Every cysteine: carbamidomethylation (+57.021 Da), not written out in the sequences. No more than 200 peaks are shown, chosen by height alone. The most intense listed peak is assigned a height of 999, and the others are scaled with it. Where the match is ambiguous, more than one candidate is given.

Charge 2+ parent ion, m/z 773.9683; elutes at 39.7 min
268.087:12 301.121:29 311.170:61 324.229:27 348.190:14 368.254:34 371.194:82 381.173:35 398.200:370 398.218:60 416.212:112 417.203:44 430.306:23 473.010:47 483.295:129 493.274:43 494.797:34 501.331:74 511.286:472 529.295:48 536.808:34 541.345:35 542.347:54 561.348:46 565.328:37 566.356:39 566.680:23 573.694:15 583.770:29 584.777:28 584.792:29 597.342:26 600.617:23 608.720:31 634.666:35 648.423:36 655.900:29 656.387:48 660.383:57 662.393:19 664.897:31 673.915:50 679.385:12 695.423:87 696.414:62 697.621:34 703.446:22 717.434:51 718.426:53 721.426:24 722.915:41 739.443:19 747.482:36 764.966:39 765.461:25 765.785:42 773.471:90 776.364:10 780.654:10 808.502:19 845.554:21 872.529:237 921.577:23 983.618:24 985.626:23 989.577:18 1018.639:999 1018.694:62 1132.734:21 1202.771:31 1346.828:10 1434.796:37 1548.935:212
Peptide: LSQSIPLLHQALVK
Reliability: high, 99%
Chemical formula: C71H123N19O19 | Monoisotopic mass: 1545.9243 Da | Precursor error: -1.4 ppm | Explained intensity: 54% | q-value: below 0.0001 | From protein: Small ribosomal subunit protein uS2 (rpsB, B8GWS3) | Precursor neutral mass: 1545.922 Da | Peptide ends: one end was not made by the enzyme | Order not fixed by the main ion series: Q3-S4, A11-K14
Peaks accounted for: y(9) (1018.639); b(5)-H2O (511.286); b(4)-H2O (398.200); b(4) (416.212); y(6) (695.423); b(3)-H2O (311.170); internal PLLHQA (660.383); y(13)++ (717.434); y(12)++ (673.915); b(5) (529.295); y(10)++ (566.356); parent-H2O++ (764.966); y(5)-NH3 (541.345); y(12)-H2O++ (664.897); internal IPL (324.229); parent-H2O++ iso1 (765.461); b(7)-H2O (721.426); y(4) (430.306); y(8) (921.577); b(7) (739.443); y(7) (808.502); b(9) (989.577); y(12) (1346.828)

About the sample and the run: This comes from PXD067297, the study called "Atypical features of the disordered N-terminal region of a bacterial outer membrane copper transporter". The sample under study is from Caulobacter vibrioides NA1000. Recorded for this sample: strain: NA1000; medium: PYE. Protein cleavage by trypsin. The spectra were recorded on timsTOF Pro.